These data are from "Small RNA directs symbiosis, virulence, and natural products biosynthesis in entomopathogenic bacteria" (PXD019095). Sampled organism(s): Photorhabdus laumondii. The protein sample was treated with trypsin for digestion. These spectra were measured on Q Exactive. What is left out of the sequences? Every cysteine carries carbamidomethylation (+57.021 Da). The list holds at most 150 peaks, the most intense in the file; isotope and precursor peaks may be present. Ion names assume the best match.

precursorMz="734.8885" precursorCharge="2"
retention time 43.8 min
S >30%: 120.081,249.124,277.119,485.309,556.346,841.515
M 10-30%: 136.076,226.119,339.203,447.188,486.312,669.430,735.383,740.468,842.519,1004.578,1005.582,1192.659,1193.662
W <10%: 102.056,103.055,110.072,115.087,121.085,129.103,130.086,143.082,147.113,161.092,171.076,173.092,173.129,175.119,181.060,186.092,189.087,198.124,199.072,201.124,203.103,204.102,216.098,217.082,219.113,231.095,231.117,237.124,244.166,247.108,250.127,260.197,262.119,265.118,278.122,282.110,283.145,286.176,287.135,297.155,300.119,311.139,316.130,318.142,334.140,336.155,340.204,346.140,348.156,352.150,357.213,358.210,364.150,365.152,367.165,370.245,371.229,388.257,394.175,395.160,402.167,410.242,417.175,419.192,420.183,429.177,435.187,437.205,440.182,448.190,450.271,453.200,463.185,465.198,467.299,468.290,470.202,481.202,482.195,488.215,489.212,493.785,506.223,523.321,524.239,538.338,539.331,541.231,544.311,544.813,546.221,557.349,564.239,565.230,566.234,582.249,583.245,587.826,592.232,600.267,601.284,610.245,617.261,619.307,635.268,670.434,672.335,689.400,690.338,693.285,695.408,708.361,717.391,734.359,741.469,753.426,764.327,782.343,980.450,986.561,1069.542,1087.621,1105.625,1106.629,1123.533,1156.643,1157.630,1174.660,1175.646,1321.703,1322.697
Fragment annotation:
- 147.113: y_1 +K
- 260.197: y_2 +L
- 388.257: y_3 +Q
- 485.309: y_4 +P
- 556.346: y_5 +A
- 669.430: y_6 +L
- 740.468: y_7 +A
- 841.515: y_8 +T
- 1004.578: y_9 +Y
- 1105.625: y_10 +T
- 1192.659: y_11 +S
- 1321.703: y_12 +E
- 277.119: b_2 +FE
- 364.150: b_3 +S
- 465.198: b_4 +T
- 129.103: y_1-H2O
- 130.086: y_1-NH3
- 370.245: y_3-H2O
- 371.229: y_3-NH3
- 467.299: y_4-H2O
- 986.561: y_9-H2O
- 493.785: y_9-H2O++
- 1087.621: y_10-H2O
- 544.311: y_10-H2O++
- 587.826: y_11-H2O++
- 346.140: b_3-H2O
- 447.188: b_4-H2O
- 610.245: b_5-H2O
- 782.343: b_7-H2O
- 249.124: a_2
- 336.155: a_3
- 437.205: a_4
- 161.092: int. ST-CO
- 171.076: int. ST-H2O
- 173.092: int. TA
- 189.087: int. ST
- 198.124: int. PQ-CO
- 199.072: int. ES-H2O
- 217.082: int. ES
- 226.119: int. PQ
- 237.124: int. TY-CO
- 247.108: int. TY-H2O
- 265.118: int. TY
- 286.176: int. TAL
- 297.155: int. APQ
- 334.140: int. STY-H2O
- 339.203: int. PQL
- 352.150: int. STY
- 357.213: int. TALA
- 410.242: int. LAPQ
- 453.200: int. STYT
- 102.056: imm E
- 120.081: imm F
- 136.076: imm Y
- 121.085: imm F iso1
- 250.127: a_2 iso1
- 278.122: b_2 iso1
- 340.204: int. PQL iso1
- 358.210: int. TALA iso1
- 365.152: b_3 iso1
- 448.190: b_4-H2O iso1
- 486.312: y_4 iso1
- 544.813: y_10-H2O++ iso1
- 557.349: y_5 iso1
- 670.434: y_6 iso1
- 741.469: y_7 iso1
- 842.519: y_8 iso1
- 1005.582: y_9 iso1
- 1106.629: y_10 iso1
- 1193.662: y_11 iso1
- 1322.697: y_12 iso1
Likeliest peptide: FESTYTALAPQLK (confidence 99%)
Calculated mass: 1467.7609 Da; Precursor mass error: +1.0 ppm; From protein: Argininosuccinate synthase (argG, Q7MYD8); Location: 133-145; Neutral mass: 1467.762 Da